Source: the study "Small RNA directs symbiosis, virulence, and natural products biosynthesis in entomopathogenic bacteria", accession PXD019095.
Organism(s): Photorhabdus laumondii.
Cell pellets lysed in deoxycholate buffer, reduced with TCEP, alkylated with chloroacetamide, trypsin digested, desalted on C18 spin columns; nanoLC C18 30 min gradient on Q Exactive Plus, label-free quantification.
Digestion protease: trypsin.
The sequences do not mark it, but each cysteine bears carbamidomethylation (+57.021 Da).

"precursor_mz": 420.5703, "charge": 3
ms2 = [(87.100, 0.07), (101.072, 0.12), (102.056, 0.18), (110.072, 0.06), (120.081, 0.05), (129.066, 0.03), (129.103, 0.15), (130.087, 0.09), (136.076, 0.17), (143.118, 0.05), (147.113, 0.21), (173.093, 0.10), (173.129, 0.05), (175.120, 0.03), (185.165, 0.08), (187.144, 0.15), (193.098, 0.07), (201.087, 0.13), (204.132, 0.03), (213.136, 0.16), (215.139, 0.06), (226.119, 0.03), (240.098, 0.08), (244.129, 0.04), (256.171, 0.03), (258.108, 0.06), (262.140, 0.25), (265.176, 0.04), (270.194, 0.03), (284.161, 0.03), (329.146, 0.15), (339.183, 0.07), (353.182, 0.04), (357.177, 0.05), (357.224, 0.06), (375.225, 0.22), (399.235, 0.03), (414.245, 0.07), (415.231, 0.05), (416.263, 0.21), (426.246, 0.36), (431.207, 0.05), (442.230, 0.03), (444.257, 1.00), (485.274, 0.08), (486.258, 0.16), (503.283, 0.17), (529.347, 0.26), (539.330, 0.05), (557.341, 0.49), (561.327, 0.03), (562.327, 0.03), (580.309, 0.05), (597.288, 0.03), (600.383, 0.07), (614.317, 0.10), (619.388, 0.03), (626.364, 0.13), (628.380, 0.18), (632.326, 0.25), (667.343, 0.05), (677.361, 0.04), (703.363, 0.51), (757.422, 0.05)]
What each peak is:
101.07	imm Q
102.06	imm E
129.10	y1-H2O
130.09	y1-NH3
147.11	y1
173.09	internal AE-CO
201.09	internal AE
240.10	internal EQ-H2O
244.13	y2-H2O
258.11	internal EQ
262.14	y2
270.19	b2
329.15	internal AEQ
357.18	internal QLD
357.22	b3
375.23	y3
416.26	a4
426.25	b4-H2O
442.23	internal IAEQ
444.26	b4
485.27	y4-H2O
486.26	y4-NH3
503.28	y4
529.35	a5
539.33	b5-H2O
557.34	b5
600.38	a6
614.32	y5-H2O
628.38	b6
632.33	y5
703.36	y6
757.42	b7
Possible identities:
- RLSSIAEQLDK, 99%
Chemical formula: C53H94N16O19 | Calculated monoisotopic mass: 1258.6881 Da | Matched intensity: 76% | Cleavages seen: 9 of 10 | From protein: Probable cytosol aminopeptidase (pepA, Q7MZ27)